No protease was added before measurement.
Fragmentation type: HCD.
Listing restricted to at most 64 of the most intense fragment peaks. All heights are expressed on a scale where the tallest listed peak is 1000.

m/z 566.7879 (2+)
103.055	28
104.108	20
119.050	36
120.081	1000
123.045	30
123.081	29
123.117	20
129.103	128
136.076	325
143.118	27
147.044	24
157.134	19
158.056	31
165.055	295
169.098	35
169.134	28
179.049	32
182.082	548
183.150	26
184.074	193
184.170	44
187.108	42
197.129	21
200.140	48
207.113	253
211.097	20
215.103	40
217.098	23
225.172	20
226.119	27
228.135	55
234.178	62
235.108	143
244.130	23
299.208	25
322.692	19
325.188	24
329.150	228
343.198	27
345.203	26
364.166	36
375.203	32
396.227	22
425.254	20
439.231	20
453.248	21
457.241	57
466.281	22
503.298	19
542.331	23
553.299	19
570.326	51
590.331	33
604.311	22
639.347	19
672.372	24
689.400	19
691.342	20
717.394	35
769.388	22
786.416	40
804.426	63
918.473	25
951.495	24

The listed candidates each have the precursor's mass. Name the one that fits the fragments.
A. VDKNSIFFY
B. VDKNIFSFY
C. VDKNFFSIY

Answer: B
How many b and y ions does each candidate match? 8 for A, 10 for B and 7 for C.

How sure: 99%
Annotated peaks:
- 120.081: immonium F
- 182.082: y1
- 136.076: immonium Y
- 207.113: internal FS-CO
- 329.150: y2
- 235.108: internal FS
- 804.426: b7
- 457.241: b4
- 228.135: internal NI
- 570.326: b5
- 200.140: internal NI-CO
- 187.108: a2
- 786.416: b7-H2O
- 215.103: b2
- 717.394: b6
- 375.203: internal NIF
- 343.198: b3
- 918.473: y7
- 325.188: b3-H2O
- 951.495: b8
- 542.331: a5
- 244.130: internal DK
- 217.098: internal FS-H2O
- 439.231: b4-H2O
- 689.400: a6
- 503.298: internal KNIF
- 553.299: b5-NH3